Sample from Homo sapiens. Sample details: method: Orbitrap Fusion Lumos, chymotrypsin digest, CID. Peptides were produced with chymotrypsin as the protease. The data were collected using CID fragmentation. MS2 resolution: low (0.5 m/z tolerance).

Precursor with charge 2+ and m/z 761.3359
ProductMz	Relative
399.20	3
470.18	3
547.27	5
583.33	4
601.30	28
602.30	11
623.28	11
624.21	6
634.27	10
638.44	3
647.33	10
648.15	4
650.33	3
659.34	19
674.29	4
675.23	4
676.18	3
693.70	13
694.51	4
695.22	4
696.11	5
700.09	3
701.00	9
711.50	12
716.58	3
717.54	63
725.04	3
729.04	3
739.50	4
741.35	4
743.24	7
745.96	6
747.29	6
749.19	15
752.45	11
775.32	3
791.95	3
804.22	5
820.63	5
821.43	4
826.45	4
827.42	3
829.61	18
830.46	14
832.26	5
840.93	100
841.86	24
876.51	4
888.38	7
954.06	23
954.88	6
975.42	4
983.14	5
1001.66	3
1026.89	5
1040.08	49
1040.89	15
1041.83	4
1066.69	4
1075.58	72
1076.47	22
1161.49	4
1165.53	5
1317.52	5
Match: DIQC[Carbamidomethyl]EELSDARW
Est. probability: 90%
Calculated monoisotopic mass: 1520.6566 Da
Cleavages seen: 8 of 11
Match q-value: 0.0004
Protein match: Ribonuclease inhibitor (RNH1, P13489)
Location: 9-20
Protein's organism: Homo sapiens
Measured neutral mass: 1520.657 Da
Order not fixed by the main ion series: D1-I2, C4-E5, D9-A10
Marked peaks: y4 547.27; y9++ 583.33; y5 634.27; y10++ 647.33; b11++ 659.34; p-H2O++ 752.45; b6 775.32; y7 876.51; b7 888.38; b8 975.42; b10 1161.49; y9 1165.53; b11 1317.52